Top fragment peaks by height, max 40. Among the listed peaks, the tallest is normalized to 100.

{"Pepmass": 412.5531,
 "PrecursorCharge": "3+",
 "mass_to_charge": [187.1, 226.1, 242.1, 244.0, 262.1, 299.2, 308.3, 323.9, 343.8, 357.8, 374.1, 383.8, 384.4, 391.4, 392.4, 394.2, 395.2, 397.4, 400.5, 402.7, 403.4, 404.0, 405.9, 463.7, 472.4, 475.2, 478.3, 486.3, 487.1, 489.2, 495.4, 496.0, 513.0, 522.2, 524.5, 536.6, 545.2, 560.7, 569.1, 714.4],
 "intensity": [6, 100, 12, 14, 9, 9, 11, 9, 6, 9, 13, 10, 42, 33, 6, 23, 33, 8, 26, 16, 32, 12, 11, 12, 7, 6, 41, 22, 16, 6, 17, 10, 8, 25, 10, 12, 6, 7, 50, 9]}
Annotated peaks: y2-18 (244.0), y2 (262.1), b5-18^2+ (299.2), b5^2+ (308.3), b6^2+ (357.8), b3 (403.4), a4 (472.4), y8^2+ (495.4), y4 (522.2), b9^2+ (545.2), y9^2+ (569.1), b6 (714.4)
Potential peptides:
1) VM(+15.99)RPDVLFDK (confidence 99%)
Formula: C55H90N14O16S
Calculated mass: 1234.6380 Da
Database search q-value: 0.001
Neutral mass: 1234.637 Da

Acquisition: The study's record names Bathymodiolus thermophilus and Bathymodiolus azoricus. Sample details: material: gill tissue. The digest was prepared with trypsin. The fragment scans are low resolution (about ±0.5 m/z).